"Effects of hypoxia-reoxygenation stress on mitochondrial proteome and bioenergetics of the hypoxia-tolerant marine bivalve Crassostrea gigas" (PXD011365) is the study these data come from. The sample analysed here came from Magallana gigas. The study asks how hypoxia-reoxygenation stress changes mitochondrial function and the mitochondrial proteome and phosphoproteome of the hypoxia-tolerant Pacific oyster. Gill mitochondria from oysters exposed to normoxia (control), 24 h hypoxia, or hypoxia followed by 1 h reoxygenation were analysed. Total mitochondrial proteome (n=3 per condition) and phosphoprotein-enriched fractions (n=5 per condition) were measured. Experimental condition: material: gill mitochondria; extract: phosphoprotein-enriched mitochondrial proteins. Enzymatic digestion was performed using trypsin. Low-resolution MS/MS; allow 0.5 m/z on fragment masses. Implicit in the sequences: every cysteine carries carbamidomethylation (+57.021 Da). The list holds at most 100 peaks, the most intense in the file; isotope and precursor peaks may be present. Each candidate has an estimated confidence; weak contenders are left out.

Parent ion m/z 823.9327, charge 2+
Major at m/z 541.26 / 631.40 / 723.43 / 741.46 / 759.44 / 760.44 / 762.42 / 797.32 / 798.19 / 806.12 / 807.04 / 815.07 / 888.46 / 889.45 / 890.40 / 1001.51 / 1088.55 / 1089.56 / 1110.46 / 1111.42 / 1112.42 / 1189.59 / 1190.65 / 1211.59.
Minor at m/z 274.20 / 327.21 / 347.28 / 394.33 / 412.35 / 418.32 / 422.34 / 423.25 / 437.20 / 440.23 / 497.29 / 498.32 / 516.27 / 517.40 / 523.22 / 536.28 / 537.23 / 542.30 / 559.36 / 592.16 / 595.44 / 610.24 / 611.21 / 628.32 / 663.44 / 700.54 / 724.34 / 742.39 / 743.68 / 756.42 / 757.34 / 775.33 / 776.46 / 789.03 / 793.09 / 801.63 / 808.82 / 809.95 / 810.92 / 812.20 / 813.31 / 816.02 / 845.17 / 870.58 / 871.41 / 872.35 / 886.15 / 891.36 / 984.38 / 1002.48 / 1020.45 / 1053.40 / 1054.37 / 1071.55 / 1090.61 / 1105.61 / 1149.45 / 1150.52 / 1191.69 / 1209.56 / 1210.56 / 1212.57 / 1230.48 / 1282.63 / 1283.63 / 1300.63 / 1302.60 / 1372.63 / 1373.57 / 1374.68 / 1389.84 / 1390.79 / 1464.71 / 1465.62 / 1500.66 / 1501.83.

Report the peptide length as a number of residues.
It has 15 residues.

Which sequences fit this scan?
1) EQSLTSIEQNVATVK | 99%

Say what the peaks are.
b(3)-H2O: 327.21
y(3): 347.28
y(4): 418.32
b(4)-H2O: 440.23
b(5)-H2O: 541.26
b(5): 559.36
y(11)++: 595.44
b(6)-H2O: 628.32
y(6): 631.40
y(7)-H2O or b(7)-H2O: 741.46
y(7): 759.44
y(7) isotope: 760.44
prec-H2O++: 815.07
y(8): 888.46
y(8) isotope: 889.45
y(9): 1001.51
y(9) isotope: 1002.48
y(10)-NH3: 1071.55
y(10): 1088.55
y(10) isotope: 1089.56
y(11): 1189.59
y(11) isotope: 1190.65
b(11)-H2O: 1211.59
b(12)-H2O: 1282.63
b(12)-NH3: 1283.63
b(12): 1300.63
y(12): 1302.60
y(13): 1389.84
y(13) isotope: 1390.79
b(14): 1500.66
b(14) isotope: 1501.83

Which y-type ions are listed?
y3, y4, y6, y7, y8, y9, y10, y11, y12 and y13.